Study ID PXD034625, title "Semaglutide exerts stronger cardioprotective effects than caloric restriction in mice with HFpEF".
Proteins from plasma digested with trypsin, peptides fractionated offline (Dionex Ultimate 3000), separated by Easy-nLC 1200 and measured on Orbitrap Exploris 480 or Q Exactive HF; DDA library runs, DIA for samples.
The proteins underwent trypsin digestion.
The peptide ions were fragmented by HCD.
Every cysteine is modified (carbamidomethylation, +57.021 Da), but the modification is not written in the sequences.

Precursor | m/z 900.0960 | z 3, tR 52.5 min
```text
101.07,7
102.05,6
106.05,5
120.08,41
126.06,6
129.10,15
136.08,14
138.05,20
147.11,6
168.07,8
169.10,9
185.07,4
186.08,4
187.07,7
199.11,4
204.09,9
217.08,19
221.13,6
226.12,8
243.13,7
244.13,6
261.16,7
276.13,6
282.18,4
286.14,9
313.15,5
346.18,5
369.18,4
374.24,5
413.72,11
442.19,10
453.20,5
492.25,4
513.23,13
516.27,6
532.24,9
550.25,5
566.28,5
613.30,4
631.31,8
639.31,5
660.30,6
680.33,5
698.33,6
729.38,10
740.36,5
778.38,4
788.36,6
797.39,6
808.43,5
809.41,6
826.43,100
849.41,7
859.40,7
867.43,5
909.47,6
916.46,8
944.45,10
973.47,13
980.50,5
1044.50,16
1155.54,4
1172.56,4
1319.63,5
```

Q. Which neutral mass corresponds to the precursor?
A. The expression (m/z − 1.00728) × 3 evaluates to 2697.266 Da.

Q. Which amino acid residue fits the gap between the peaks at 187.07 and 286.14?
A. Difference 99.07, in line with valine (V) (residue mass 99.07).

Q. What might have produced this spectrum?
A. {"EGVYTVFAPTNEAFQAM(+15.99)PPEELNK": "firm, 99%"}

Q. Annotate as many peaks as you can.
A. 101.07: imm. Q | 102.05: a(1) | 120.08: imm. F | 129.10: y(1)-H2O | 136.08: imm. Y | 147.11: y(1) | 169.10: AP internal | 187.07: b(2) | 199.11: PT internal | 243.13: EL internal | 244.13: y(2)-NH3 | 261.16: y(2) | 276.13: FQ internal | 286.14: b(3) | 313.15: PTN internal | 374.24: y(3) | 413.72: y(7)(2+) | 442.19: PTNE internal | 453.20: PPEE internal | 513.23: PTNEA internal | 532.24: b(5)-H2O | 550.25: b(5) | 566.28: PPEEL internal | 631.31: b(6)-H2O | 660.30: PTNEAF internal | 680.33: PPEELN internal | 729.38: y(6) | 778.38: b(7)-H2O | 808.43: y(7)-H2O | 809.41: y(7)-NH3 | 826.43: y(7) | 849.41: b(8)-H2O | 859.40: y(15)-NH3(2+) | 867.43: b(8) | 909.47: y(8)-CH4SO | 973.47: y(8) | 980.50: y(9)-CH4SO | 1044.50: y(9) | 1155.54: y(10)-NH3 | 1172.56: y(10) | 1319.63: y(11)

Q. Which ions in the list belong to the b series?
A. b2, b3, b5 and b8.

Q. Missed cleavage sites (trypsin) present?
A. No.

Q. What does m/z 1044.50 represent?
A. What appears at m/z 1044.50 is y(9), namely the last 9 residues (AMPPEELNK), charge 1+.